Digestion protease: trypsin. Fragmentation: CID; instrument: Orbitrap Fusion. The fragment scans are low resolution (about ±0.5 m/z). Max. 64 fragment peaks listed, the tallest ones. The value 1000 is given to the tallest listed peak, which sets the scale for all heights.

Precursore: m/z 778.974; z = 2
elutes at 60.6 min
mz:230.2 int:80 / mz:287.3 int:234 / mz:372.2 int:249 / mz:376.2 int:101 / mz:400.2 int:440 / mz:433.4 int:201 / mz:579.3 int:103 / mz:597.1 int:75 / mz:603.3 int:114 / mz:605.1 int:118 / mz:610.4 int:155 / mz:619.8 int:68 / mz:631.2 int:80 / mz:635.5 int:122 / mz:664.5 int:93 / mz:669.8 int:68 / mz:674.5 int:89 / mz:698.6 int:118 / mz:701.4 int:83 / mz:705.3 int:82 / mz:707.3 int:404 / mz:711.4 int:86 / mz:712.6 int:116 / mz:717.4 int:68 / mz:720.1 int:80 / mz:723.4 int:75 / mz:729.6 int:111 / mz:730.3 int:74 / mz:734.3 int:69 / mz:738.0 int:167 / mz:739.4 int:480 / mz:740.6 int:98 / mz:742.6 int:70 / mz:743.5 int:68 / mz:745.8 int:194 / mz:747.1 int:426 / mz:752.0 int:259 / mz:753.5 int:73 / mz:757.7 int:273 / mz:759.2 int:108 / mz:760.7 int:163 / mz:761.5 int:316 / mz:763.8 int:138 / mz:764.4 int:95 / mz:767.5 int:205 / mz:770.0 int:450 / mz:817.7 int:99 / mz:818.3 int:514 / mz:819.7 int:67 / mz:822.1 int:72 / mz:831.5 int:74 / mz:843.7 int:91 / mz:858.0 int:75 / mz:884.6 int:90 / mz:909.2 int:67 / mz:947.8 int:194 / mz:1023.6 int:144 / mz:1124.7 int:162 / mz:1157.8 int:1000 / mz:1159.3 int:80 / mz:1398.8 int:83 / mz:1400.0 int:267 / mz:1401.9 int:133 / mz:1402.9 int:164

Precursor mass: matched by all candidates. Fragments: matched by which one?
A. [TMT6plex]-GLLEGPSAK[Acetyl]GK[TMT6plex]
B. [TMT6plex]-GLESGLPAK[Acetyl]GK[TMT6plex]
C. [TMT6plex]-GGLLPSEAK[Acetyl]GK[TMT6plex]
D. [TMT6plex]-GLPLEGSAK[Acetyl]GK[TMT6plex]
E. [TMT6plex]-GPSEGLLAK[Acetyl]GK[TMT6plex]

Choice D ([TMT6plex]-GLPLEGSAK[Acetyl]GK[TMT6plex]).

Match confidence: 0.99
Fragment annotation: 287.3 = b1, 372.2 = a2, 376.2 = y1, 400.2 = b2, 433.4 = y2, 579.3 = y9^2, 603.3 = y3, 610.4 = b4, 674.5 = y4, 739.4 = b5, 761.5 = y5, 770.0 = p-H2O^2, 818.3 = y6, 947.8 = y7, 1124.7 = b9, 1157.8 = y9